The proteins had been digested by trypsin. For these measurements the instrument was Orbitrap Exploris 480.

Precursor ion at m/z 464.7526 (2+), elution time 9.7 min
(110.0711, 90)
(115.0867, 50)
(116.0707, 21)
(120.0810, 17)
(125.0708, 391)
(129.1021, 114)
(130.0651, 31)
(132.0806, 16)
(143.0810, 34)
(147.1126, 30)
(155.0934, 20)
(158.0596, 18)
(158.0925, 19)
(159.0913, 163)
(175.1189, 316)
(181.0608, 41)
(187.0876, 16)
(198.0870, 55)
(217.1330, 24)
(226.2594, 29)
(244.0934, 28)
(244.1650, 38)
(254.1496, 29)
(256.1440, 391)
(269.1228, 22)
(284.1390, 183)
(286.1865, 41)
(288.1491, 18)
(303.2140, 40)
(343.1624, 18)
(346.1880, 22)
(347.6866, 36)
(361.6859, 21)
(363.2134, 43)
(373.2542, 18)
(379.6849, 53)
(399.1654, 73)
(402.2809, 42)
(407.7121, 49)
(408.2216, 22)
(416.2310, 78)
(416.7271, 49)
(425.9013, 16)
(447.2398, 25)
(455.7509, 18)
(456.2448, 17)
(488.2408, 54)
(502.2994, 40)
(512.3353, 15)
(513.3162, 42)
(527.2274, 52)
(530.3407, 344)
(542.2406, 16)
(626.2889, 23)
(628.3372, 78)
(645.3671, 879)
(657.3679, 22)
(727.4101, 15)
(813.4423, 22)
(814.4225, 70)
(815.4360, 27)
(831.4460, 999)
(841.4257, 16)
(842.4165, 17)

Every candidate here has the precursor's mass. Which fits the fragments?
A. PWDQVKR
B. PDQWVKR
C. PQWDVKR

Candidate A: PWDQVKR.

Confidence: firm
Fragment assignments: 175.1189 y1 +R, 303.2140 y2 +K, 402.2809 y3 +V, 530.3407 y4 +Q, 645.3671 y5 +D, 831.4460 y6 +W, 416.2310 y6++, 284.1390 b2 +PW, 399.1654 b3 +D, 527.2274 b4 +Q, 626.2889 b5 +V, 158.0925 y1-NH3, 286.1865 y2-NH3, 513.3162 y4-NH3, 628.3372 y5-NH3, 813.4423 y6-H2O, 814.4225 y6-NH3, 407.7121 y6-NH3++, 256.1440 a2, 455.7509 prec-H2O++, 456.2448 prec-NH3++, 244.0934 internal DQ, 343.1624 internal DQV, 159.0913 imm W